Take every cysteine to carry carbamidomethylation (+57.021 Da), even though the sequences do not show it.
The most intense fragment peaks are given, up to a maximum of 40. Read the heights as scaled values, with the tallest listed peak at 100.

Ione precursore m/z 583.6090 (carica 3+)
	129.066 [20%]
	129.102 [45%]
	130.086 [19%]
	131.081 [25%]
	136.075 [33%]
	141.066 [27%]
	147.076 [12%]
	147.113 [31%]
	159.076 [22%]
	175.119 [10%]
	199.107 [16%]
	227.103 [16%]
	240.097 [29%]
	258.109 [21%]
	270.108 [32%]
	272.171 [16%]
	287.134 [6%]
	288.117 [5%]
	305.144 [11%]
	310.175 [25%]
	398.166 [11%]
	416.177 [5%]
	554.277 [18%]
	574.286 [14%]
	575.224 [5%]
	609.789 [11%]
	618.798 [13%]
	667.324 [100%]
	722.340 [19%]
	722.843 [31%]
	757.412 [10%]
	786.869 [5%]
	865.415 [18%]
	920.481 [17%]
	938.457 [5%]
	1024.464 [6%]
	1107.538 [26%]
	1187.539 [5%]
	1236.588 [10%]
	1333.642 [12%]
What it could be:
  GTEQPEGGKYQTYYK (confidence 99%)
Modified residues: none
Monoisotopic mass: 1747.8053 Da
Matched intensity: 83%
Bond coverage: 9 of 14
Organism: Nasonia vitripennis
Measured neutral mass: 1747.805 Da
Order not fixed by the main ion series: G1-T2, G7-K9, Y10-Q11, T12-Y13
Explained peaks: 147.113: y1; 310.175: y2; 574.286: y4; 865.415: y6; 1107.538: y9; 554.277: y9^2+; 1236.588: y10; 618.798: y10^2+; 1333.642: y11; 667.324: y11^2+; 159.076: b2; 288.117: b3; 416.177: b4; 129.102: y1-H2O; 130.086: y1-NH3; 147.076: y2-NH3^2+; 609.789: y10-H2O^2+; 722.843: y12-NH3^2+; 786.869: y13-H2O^2+; 141.066: b2-H2O; 270.108: b3-H2O; 398.166: b4-H2O; 131.081: a2; 199.107: internal PE-CO; 227.103: internal PE; 240.097: internal EQ-H2O; 258.109: internal EQ; 136.075: imm(Y)

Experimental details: The sample comes from Nasonia vitripennis. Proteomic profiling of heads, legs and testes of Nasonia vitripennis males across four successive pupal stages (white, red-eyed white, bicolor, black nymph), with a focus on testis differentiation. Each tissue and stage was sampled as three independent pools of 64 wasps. Digested with trypsin. These spectra were measured on Q Exactive HF.